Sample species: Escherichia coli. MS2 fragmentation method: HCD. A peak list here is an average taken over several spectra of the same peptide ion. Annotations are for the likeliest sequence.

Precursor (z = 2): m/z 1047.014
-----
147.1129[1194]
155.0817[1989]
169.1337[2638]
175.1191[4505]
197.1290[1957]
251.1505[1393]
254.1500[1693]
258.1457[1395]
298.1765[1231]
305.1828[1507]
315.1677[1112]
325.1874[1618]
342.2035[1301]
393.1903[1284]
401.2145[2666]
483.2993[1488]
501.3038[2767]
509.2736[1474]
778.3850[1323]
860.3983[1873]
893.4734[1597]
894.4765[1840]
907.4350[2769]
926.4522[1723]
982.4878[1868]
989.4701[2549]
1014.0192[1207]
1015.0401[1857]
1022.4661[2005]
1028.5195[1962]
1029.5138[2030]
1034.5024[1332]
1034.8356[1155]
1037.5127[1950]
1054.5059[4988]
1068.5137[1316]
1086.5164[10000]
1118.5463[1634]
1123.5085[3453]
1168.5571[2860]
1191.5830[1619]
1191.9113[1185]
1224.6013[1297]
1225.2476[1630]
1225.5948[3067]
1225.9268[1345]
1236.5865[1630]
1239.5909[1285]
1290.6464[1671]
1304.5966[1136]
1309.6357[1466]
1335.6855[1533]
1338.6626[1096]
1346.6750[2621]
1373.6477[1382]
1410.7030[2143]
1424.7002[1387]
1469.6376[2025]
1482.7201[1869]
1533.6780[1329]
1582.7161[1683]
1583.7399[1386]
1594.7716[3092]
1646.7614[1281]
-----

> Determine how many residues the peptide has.
Its length is 18 residues.

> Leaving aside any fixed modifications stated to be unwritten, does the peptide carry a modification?
No.

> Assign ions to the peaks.
y1: 175.1191
y3: 401.2145
y15²⁺: 860.3983
y8: 926.4522
y9: 1054.5059
y10: 1168.5571
b11: 1224.6013
y11: 1239.5909
y13: 1469.6376
y14: 1582.7161
y14 M+1: 1583.7399

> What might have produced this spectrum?
1) LLFHLDDANQGPNAWPER, firm, 99%

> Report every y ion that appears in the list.
y1, y3, y8, y9, y10, y11, y13, y14 and y15.

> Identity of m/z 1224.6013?
m/z 1224.6013 is due to b11, that is, the first 11 residues (LLFHLDDANQG), charge 1+.

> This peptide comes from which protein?
Phosphoenolpyruvate-dependent phosphotransferase system (ptsP, P37177), residues 305 to 322.